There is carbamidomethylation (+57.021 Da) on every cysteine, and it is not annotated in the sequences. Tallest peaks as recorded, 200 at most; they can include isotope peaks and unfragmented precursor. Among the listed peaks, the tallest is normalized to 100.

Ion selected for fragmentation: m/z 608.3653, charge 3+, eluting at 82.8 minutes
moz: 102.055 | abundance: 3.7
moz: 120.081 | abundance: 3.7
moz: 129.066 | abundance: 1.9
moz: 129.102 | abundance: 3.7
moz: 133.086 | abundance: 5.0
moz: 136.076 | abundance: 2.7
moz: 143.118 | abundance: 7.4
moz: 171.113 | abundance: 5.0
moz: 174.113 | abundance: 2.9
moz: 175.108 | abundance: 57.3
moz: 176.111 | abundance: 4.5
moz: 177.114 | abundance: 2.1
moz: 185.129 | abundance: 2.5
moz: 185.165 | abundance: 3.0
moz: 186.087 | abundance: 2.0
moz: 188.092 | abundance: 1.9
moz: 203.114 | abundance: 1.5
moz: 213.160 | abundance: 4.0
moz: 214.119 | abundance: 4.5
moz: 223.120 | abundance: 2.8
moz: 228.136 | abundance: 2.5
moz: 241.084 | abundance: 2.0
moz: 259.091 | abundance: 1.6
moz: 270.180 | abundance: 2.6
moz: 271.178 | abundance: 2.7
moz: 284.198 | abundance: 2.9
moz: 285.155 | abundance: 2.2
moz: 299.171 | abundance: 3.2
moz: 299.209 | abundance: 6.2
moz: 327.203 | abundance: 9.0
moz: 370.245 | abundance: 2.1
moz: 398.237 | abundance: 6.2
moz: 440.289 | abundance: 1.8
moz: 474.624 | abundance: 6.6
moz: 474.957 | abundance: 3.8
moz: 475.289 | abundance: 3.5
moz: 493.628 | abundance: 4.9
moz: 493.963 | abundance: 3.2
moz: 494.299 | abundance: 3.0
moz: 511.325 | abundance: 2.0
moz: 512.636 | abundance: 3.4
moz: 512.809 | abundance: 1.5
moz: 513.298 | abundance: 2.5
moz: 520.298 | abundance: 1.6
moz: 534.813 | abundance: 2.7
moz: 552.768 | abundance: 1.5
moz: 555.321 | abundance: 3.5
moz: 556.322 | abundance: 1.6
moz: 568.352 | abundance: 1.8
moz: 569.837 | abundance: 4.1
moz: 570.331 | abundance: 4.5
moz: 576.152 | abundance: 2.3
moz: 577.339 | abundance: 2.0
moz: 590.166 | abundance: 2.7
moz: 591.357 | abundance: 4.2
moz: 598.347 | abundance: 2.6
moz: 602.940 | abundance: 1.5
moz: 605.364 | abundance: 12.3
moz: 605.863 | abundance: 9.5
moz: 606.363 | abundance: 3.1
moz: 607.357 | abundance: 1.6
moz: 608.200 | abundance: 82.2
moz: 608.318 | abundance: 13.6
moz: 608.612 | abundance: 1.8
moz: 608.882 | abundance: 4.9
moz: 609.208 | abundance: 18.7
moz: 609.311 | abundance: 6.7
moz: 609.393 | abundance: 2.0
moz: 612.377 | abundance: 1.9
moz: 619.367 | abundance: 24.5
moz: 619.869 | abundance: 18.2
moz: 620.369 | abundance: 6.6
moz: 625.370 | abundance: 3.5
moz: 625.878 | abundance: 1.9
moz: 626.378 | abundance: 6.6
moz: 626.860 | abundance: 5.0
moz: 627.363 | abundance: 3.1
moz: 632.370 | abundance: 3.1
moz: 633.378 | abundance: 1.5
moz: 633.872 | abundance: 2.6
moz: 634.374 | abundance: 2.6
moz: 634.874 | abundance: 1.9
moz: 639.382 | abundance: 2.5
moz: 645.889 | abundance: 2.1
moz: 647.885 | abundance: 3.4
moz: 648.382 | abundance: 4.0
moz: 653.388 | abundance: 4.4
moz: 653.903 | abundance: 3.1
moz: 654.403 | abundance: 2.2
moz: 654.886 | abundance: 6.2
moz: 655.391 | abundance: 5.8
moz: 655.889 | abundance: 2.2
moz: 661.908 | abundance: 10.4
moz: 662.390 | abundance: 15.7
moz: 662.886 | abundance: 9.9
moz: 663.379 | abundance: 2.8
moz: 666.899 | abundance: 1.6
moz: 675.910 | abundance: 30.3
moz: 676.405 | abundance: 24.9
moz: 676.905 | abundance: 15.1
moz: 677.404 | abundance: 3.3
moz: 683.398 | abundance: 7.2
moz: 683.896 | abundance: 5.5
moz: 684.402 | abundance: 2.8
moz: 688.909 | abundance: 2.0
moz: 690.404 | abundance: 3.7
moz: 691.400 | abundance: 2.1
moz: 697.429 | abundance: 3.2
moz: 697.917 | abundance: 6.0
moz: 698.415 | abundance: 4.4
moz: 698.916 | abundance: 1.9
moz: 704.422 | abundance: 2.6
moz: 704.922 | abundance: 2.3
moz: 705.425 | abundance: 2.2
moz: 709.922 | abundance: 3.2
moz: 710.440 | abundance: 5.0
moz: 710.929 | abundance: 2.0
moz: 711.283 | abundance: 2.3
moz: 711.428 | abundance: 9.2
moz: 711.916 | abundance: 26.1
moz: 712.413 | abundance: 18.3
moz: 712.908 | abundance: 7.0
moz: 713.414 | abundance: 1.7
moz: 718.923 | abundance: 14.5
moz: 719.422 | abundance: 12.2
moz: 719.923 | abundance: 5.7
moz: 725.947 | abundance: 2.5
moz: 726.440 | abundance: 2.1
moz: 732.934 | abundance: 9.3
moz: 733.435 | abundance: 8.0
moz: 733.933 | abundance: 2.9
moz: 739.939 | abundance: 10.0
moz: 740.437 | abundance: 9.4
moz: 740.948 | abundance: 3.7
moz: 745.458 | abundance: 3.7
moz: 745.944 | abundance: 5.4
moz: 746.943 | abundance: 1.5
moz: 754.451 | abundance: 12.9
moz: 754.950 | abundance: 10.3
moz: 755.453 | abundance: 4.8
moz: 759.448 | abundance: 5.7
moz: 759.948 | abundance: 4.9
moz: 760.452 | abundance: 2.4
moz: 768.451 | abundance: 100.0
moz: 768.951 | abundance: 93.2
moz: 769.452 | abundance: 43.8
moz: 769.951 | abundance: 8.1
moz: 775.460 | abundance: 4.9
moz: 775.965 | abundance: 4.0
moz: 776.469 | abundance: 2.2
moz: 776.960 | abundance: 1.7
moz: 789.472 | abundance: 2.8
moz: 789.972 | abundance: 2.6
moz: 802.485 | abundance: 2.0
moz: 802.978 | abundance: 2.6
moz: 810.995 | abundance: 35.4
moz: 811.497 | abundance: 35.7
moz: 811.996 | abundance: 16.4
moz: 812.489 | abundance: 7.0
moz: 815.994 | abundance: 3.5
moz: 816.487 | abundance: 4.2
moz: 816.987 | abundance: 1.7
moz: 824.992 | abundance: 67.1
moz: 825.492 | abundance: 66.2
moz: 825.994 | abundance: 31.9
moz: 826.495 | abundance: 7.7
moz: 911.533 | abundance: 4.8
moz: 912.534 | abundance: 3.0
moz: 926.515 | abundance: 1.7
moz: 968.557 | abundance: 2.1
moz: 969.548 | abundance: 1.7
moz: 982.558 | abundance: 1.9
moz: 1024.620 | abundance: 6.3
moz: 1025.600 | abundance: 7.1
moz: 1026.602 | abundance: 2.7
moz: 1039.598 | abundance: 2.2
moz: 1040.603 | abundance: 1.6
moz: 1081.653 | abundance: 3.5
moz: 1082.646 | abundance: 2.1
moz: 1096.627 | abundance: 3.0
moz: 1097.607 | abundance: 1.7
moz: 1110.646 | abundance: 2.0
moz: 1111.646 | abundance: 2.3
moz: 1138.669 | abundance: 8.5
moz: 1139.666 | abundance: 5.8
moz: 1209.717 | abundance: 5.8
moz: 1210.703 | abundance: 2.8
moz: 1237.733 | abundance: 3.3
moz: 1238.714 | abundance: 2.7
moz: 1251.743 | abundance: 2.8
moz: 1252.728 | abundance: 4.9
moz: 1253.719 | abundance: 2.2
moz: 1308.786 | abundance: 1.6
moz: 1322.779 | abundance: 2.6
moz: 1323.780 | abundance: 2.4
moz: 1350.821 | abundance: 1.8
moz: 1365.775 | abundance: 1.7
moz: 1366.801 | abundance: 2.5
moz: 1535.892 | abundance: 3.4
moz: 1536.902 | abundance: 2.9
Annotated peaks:
  175.108 y2
  171.113 b2
  284.198 b3
  555.321 b5
  911.533 b8
  1024.620 b9
  512.809 b9(2+)
  1138.669 b11
  569.837 b11(2+)
  1237.733 b12
  619.367 b12(2+)
  1350.821 b13
  675.910 b13(2+)
  711.428 b14(2+)
  739.939 b15(2+)
  1535.892 b16
  768.451 b16(2+)
  824.992 b17(2+)
  270.180 y3-H2O
  327.203 y4-H2O
  1251.743 y14-NH3
  704.422 y15-NH3(2+)
  666.899 b13-H2O(2+)
  759.448 b16-H2O(2+)
  815.994 b17-H2O(2+)
  816.487 b17-NH3(2+)
  143.118 a2
  129.066 int(AG)
  185.129 int(IA)
  185.165 int(VL-CO)
  186.087 int(AGG)
  213.160 int(VL)
  214.119 int(GGV)
  228.136 int(LGG)
  299.171 int(IAGG)
  102.055 imm(E)
  176.111 y2+i
  556.322 b5+i
  619.869 b12(2+)+i
  620.369 b12(2+)+2i
  704.922 y15-NH3(2+)+i
  705.425 y15-NH3(2+)+2i
  740.437 b15(2+)+i
  759.948 b16-H2O(2+)+i
  760.452 b16-H2O(2+)+2i
  768.951 b16(2+)+i
  769.452 b16(2+)+2i
  769.951 b16(2+)+3i
  816.987 b17-NH3(2+)+i
  825.492 b17(2+)+i
  825.994 b17(2+)+2i
  826.495 b17(2+)+3i
  912.534 b8+i
  1139.666 b11+i
  1536.902 b16+i
Best candidate: GLLDRKEVLGGVIAGGLVG
Est. probability: 0.99
Modifications: none | Chemical formula: C81H143N23O24 | Error: +3.5 ppm | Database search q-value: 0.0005 | Organism: Homo sapiens | Precursor neutral mass: 1822.074 Da | Residues whose order the peaks leave open: G1-L2, D4-R5, K6-V8, V18-G19

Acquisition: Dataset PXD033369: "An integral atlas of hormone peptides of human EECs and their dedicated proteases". This sample is of Homo sapiens origin. The sample: genotype: wild type. Take into account that no protease digestion was applied to these peptides. Instrument for these spectra: Orbitrap Exploris 480.